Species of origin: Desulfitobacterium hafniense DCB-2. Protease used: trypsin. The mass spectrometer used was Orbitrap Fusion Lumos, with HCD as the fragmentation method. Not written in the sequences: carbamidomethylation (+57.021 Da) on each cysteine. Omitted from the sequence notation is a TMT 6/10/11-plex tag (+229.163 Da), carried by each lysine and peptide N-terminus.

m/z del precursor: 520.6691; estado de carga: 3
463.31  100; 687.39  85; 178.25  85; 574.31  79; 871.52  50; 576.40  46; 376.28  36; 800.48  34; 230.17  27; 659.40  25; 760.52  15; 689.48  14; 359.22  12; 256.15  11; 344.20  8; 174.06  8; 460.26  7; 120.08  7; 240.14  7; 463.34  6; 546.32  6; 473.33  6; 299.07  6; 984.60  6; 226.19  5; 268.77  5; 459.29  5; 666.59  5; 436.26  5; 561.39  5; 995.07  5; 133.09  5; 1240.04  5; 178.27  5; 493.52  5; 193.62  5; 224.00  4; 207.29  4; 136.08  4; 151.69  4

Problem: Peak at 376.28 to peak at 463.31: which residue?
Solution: Delta = 87.03; match: serine (S) (residue mass 87.03).

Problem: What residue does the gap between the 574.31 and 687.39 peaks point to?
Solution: The match is leucine or isoleucine (L/I): gap 113.08, residue mass 113.08.

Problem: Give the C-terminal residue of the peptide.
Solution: K, lysine.

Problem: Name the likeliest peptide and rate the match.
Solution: ETNILAIISK
ID confidence: 0.99

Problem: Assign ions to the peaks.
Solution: y2 at 463.31; b4 at 687.39; b3 at 574.31; b6 at 871.52; y3 at 576.40; y1 at 376.28; b5 at 800.48; tag ion at 230.17; a4 at 659.40; y5 at 760.52; y4 at 689.48; b1 at 359.22; b2 at 460.26; a3 at 546.32; b7 at 984.60